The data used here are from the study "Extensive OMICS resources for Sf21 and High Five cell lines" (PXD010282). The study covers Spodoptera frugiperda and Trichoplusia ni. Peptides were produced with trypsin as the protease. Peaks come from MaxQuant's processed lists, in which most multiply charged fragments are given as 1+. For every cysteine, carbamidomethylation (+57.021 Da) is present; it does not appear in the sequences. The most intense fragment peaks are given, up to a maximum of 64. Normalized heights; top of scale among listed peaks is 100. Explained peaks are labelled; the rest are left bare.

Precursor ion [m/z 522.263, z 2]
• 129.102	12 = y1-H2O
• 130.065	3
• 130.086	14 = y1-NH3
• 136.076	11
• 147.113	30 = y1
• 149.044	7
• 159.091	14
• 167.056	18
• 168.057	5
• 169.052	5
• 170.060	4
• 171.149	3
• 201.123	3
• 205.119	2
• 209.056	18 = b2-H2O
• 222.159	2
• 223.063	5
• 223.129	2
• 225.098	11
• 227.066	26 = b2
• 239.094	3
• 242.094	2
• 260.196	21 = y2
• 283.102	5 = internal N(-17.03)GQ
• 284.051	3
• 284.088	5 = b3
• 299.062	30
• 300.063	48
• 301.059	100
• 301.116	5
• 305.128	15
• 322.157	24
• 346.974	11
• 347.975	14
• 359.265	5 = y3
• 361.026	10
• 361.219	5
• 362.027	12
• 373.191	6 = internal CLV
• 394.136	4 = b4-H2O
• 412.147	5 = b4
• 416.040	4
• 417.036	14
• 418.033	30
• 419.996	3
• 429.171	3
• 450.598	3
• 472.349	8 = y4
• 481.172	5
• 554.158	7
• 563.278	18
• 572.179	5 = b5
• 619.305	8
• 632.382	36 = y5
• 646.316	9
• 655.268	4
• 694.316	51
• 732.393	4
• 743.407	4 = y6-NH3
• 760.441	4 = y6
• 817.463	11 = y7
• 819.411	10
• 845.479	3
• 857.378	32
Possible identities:
1) EN(-17.03)GQCLVIK [75%]
2) something unlisted [25%]